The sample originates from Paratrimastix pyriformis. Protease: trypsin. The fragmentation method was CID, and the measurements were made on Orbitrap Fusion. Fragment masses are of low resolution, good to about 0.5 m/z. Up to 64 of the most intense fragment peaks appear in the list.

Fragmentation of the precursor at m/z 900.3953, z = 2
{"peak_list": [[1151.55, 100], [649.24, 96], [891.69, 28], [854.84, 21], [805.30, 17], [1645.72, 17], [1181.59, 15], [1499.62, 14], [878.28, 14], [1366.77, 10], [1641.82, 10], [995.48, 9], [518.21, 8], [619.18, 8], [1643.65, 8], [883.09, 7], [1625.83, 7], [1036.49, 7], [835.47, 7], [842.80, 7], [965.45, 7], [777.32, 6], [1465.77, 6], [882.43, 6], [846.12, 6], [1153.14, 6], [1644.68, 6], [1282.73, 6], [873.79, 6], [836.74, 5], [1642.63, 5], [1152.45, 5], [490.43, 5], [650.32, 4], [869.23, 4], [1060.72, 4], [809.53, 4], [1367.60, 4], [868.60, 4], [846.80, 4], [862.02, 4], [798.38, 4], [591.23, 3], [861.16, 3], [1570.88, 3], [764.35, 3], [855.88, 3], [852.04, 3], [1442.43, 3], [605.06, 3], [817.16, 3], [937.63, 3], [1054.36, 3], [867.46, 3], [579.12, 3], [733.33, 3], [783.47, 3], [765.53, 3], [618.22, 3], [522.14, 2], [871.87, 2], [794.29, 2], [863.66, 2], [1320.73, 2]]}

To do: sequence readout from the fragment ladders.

Precursor at m/z 900.3953 and 2+, hence neutral mass 1798.776 Da.

We read the y series from the C-terminus, starting from water plus a proton (19.018):
y 649.24: +630.22 = an unresolved gap
y 764.35: +115.11 = D
y 835.47: +71.12 = A
y 995.48: +160.01 = C(+57.02)
y 1181.59: +186.11 = W
y 1282.73: +101.14 = T
y 1499.62: +216.89 = a gap (could be C(+57.02) + G, in either order)
Last y -> MH+ (whole peptide): 300.16 = A with the terminal +229.16

b series, N-terminal residue first, counted from a proton (1.007):
b 518.21: +517.20 = a gap (could be C(+57.02) + Q, after taking off the terminal +229.16, in either order)
b 619.18: +100.97 = T
b 805.30: +186.12 = W
b 965.45: +160.15 = C(+57.02)
b 1036.49: +71.04 = A
b 1151.55: +115.06 = D
b 1366.77: +215.22 = a gap (could be N + T, or Q + S, in either order)
b 1465.77: +99.00 = V
b 1625.83: +160.06 = C(+57.02)
The last b ion falls 155.94 short of MH+ minus water, which corresponds to R

That gives [TMT6plex]-A[216.89]TWC[Carbamidomethyl]AD[215.22]VC[Carbamidomethyl]R; these steps do not settle the rest.

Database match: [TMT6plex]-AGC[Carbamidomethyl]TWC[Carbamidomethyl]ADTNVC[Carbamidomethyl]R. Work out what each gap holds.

Gap 216.89 -> GC[Carbamidomethyl] (217.052)
Gap 215.22 -> TN (215.091)
Whole peptide: calculated 1798.775 Da, measured 1798.776.

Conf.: 0.99
Fragment assignments: 490.43 a3, 518.21 b3, 619.18 b4, 649.24 y5, 650.32 y5 isotope, 764.35 y6, 777.32 a5, 805.30 b5, 835.47 y7, 891.69 parent-H2O 2+, 965.45 b6, 995.48 y8, 1036.49 b7, 1151.55 b8, 1152.45 b8 isotope, 1181.59 y9, 1282.73 y10, 1366.77 b10, 1367.60 b10 isotope, 1465.77 b11, 1499.62 y12, 1625.83 b12